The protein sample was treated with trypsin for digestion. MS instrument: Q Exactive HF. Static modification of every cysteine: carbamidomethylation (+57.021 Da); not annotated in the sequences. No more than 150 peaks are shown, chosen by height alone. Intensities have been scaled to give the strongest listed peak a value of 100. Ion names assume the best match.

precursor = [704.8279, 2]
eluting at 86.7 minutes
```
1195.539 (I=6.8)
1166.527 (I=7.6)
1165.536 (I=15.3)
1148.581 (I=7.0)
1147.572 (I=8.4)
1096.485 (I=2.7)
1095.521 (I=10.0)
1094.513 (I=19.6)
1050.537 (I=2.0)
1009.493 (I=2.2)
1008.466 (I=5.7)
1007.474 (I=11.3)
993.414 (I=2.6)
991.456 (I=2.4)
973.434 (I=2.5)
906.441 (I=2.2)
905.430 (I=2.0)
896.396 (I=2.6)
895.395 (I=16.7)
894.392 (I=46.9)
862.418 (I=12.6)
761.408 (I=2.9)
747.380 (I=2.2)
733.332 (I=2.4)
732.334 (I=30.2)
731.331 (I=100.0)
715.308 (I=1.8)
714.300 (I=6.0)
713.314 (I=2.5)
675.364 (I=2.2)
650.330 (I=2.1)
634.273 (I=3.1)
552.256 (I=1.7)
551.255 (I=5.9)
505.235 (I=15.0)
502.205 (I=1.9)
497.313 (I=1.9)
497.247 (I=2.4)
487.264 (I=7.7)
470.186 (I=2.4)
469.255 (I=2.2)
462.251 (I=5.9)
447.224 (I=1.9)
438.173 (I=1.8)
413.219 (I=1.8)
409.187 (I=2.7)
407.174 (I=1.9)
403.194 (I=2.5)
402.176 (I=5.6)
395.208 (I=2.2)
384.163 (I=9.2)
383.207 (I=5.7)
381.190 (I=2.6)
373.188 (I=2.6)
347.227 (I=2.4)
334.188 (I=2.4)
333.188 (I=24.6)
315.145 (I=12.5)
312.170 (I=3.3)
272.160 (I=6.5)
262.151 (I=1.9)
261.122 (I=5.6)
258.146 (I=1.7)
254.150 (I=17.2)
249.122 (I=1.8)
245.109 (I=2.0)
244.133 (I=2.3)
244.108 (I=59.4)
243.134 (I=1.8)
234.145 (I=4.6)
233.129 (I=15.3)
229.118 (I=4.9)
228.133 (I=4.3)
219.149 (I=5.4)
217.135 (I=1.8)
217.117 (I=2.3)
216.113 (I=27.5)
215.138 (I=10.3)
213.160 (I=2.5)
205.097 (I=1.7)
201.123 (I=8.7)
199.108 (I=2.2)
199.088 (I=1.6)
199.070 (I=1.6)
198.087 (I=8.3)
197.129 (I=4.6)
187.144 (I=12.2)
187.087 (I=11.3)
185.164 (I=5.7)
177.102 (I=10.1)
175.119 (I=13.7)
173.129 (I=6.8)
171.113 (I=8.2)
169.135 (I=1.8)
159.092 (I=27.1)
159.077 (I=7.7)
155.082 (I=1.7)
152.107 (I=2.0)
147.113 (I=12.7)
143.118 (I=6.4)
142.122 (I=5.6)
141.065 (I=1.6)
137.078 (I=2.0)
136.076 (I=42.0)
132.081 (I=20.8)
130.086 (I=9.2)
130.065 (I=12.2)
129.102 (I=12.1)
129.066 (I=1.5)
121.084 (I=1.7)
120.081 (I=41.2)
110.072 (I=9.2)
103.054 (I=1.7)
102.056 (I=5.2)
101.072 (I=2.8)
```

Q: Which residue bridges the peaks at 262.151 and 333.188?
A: The interval measures 71.037 and matches alanine (A), residue mass 71.037.

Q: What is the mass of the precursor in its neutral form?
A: 1407.641 Da = 2 × (m/z − 1.00728).

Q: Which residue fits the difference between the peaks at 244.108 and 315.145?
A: The two peaks differ by 71.037; this matches alanine (A), residue mass 71.037.

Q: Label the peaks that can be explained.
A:
731.331 y7
244.108 b2
894.392 y8
136.076 imm. Y
732.334 y7 isotope
216.113 a2
159.092 imm. W
333.188 y3
1094.513 y10
254.150 ASL-18 internal
895.395 y8 isotope
233.129 YP-28 internal
1165.536 y11
505.235 y5
175.119 y1
315.145 b3
1007.474 y9
1095.521 y10 isotope
384.163 b4-18
201.123 SL internal
159.077 AS internal
173.129 SL-28 internal
272.160 ASL internal
714.300 y7-17
402.176 b4
261.122 YP internal
102.056 imm. E
634.273 y6
896.396 y8 2nd isotope
713.314 y7-18
470.186 PEGDA internal
733.332 y7 2nd isotope
334.188 y3 isotope
497.247 b5-18
217.117 a2 isotope
245.109 b2 isotope
137.078 imm. Y isotope
262.151 y2
715.308 y7-17 isotope
141.065 AS-18 internal

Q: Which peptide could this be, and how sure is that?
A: GWASLYPEGDASR
Match probability: 99%

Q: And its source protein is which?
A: Methylenetetrahydrofolate reductase (LOC100797489, I1KG02), residues 551 to 563.

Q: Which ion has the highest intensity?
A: The peak at m/z 731.331 is assigned to y7, which represents the last 7 residues (PEGDASR), charge 1+.

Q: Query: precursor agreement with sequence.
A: Error -0.5 ppm vs. calculated m/z 704.8282.